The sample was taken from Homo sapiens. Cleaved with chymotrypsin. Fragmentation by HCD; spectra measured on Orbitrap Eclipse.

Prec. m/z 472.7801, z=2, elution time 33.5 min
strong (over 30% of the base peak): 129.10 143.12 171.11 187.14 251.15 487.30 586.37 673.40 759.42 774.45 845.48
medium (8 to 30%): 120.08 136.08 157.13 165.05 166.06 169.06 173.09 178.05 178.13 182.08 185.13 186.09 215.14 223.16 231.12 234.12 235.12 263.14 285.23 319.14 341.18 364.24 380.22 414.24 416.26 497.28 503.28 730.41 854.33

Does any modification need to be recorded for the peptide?
None to report.

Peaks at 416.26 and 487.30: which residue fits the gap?
Difference 71.04, in line with alanine (A) (residue mass 71.04).

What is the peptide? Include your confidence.
VATSVAARGL, firm

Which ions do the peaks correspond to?
mz,ion
416.26,y4
487.30,y5
586.37,y6
673.40,y7
774.45,y8
845.48,y9
171.11,b2
414.24,y9-H2O++
341.18,b4-H2O
143.12,a2
173.09,int(AT)

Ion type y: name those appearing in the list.
y4, y5, y6, y7, y8 and y9.

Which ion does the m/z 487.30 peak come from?
The ion y5 gives the peak at m/z 487.30; it corresponds to the last 5 residues (AARGL), charge 1+.

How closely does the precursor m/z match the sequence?
Taking 472.7798 as the calculated m/z, the error equals +0.6 ppm.

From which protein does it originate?
Probable ATP-dependent RNA helicase DDX4 (DDX4, Q9NQI0), residues 595 to 604; it is shared, with other genes numbering 1.